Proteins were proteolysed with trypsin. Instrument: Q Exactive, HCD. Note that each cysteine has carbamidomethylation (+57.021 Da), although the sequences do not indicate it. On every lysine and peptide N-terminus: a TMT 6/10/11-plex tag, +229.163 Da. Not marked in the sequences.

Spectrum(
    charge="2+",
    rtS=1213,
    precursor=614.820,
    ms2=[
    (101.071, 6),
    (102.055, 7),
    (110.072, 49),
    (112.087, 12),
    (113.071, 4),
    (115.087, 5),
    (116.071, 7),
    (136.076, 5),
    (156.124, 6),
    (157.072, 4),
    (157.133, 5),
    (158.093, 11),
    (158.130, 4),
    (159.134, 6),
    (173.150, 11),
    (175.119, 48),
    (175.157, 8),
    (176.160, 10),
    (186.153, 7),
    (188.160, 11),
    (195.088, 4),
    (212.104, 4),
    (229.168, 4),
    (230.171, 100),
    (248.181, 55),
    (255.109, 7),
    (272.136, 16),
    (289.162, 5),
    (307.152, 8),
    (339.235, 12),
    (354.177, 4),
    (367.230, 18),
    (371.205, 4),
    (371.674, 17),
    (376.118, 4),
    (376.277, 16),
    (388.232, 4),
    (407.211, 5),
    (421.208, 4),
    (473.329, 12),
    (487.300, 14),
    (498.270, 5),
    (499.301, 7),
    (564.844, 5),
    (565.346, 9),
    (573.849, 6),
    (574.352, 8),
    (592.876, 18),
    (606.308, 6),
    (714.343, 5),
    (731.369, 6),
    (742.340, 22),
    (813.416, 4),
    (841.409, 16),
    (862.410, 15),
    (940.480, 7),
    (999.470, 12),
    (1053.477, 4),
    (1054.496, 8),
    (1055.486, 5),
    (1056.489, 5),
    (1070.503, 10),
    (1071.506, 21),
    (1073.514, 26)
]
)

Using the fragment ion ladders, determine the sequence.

Neutral mass 1227.625 Da (precursor m/z 614.820, 2+).

y series, C-terminal residue first, counted from water plus a proton (19.018):
y1 175.119: +156.101 = R
y2 289.162: +114.043 = N
y3 388.232: +99.070 = V
y4 487.300: +99.068 = V
y6 731.369: +244.069 = a gap, perhaps D + E, or M(+15.99) + P
y7 862.410: +131.041 = M
MH+ minus the last y ion: 366.22 = H with the terminal +229.16

Beginning at a proton (1.007), read the b ions from the N-terminus:
b1 367.230: +366.223 = H with the terminal +229.16
b2 498.270: +131.040 = M
b4 742.340: +244.070 = a gap, perhaps D + E, or M(+15.99) + P
b5 841.409: +99.069 = V
b6 940.480: +99.071 = V
Interval from the last b ion to the full peptide (MH+ less H2O): 270.14 = a gap, perhaps N + R

From these steps alone: HM(244.070 Da)VVNR.

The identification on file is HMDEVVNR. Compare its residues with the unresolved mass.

244.070 Da is DE, whose residues add up to 244.070.
Its calculated mass is 1227.623 Da, and the precursor gives 1227.625.

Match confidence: firm
Assignments:
- y1, 175.119
- y2, 289.162
- y3, 388.232
- y4, 487.300
- y6, 731.369
- y7, 862.410
- b1, 367.230
- b2, 498.270
- b4, 742.340
- b4^2, 371.674
- b5, 841.409
- b5^2, 421.208
- b6, 940.480
- y1-NH3, 158.093
- y2-NH3, 272.136
- y3-NH3, 371.205
- y6-NH3, 714.343
- a1, 339.235
- a5, 813.416
- p-NH3^2, 606.308
- internal MDE, 376.118
- Imm-E, 102.055
- Imm-H, 110.072
- Imm-R-NH3, 112.087
- cleaved tag, 230.171